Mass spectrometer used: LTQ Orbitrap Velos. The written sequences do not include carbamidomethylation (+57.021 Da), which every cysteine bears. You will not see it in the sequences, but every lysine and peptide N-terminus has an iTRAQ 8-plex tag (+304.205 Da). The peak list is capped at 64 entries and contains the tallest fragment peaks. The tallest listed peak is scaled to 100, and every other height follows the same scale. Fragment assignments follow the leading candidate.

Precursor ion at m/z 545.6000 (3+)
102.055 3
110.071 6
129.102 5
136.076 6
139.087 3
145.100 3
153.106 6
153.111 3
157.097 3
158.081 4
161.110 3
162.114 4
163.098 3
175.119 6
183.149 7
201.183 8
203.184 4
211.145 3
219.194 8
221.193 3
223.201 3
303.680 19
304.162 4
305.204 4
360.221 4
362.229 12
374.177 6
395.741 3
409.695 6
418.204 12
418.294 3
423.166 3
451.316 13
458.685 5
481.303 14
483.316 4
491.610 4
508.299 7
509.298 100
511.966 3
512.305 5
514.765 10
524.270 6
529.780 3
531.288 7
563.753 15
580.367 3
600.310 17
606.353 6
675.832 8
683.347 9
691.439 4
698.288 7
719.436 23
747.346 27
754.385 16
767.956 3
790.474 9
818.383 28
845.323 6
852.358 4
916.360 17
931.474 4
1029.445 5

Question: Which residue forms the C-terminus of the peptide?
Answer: R, that is, arginine.

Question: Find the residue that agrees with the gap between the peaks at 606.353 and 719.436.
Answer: Between the peaks lies a gap of 113.083, matching leucine or isoleucine (L/I), for which the residue mass is 113.084.

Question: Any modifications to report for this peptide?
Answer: Yes, as follows: oxidation on M6 and phosphorylation on S7.

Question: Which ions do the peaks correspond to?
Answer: [(175.12, "y1+"), (304.16, "y2+"), (418.20, "y3+"), (531.29, "y4+"), (698.29, "y5+"), (845.32, "y6+"), (423.17, "y6++"), (916.36, "y7+"), (458.69, "y7++"), (1029.45, "y8+"), (563.75, "y9++"), (509.30, "b2+"), (606.35, "b3+"), (719.44, "b4+"), (790.47, "b5+"), (600.31, "y5-H3PO4+"), (747.35, "y6-H3PO4+"), (374.18, "y6-H3PO4++"), (818.38, "y7-H3PO4+"), (852.36, "y7-CH4SO+"), (409.70, "y7-H3PO4++"), (931.47, "y8-H3PO4+"), (514.77, "y9-H3PO4++"), (481.30, "a2+"), (691.44, "a4+"), (524.27, "prec-CH4SO+++"), (183.15, "internal PL-CO"), (211.15, "internal PL"), (102.06, "E immonium")]

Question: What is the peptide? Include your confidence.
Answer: GFPLAM[Oxidation]S[Phospho]LNER
Assignment confidence: near certain

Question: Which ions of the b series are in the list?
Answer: b2, b3, b4 and b5.